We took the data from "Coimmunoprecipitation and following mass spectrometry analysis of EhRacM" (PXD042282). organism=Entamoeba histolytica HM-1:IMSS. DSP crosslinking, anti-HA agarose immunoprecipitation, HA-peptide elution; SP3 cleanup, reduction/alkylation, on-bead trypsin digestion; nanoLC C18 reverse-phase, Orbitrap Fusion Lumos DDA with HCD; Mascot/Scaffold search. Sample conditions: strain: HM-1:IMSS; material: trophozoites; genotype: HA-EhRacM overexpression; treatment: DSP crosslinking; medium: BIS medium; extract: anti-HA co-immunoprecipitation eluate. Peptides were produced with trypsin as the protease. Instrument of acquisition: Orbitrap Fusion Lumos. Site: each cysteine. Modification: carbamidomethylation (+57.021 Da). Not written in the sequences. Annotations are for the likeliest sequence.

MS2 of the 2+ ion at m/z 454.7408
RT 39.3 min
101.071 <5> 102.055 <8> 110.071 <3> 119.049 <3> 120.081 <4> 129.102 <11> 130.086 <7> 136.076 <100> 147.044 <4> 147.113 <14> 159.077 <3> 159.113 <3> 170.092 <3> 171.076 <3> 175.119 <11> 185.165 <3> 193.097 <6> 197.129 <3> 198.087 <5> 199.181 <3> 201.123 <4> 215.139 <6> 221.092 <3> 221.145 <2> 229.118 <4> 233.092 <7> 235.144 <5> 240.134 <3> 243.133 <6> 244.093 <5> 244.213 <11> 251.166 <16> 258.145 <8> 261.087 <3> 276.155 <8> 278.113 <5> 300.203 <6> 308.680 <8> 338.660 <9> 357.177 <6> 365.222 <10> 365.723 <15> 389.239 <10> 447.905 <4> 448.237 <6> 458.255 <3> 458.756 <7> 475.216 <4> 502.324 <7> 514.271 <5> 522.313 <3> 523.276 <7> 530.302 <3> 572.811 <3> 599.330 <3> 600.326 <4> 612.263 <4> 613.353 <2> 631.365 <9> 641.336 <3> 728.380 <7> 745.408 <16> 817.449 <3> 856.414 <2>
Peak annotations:
  147.113 y1
  276.155 y2
  389.239 y3
  502.324 y4
  631.365 y5
  745.408 y6
  278.113 b2
  129.102 y1-H2O
  130.086 y1-NH3
  258.145 y2-H2O
  613.353 y5-H2O
  728.380 y6-NH3
  261.087 b2-NH3
  215.139 EL-CO internal
  243.133 EL internal
  244.093 NE internal
  357.177 NEL internal
  102.055 imm. E
  136.076 imm. Y
Putative peptide: YNELLEK, 99%
Error: +2.1 ppm; Matched intensity: 51%; Backbone bonds with an ion: 6 of 6; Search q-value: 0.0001; Source protein: COP9 signalosome complex subunit 3, putative (EHI_103560, C4LVK0); Taxon: Entamoeba histolytica; Observed mass: 907.467 Da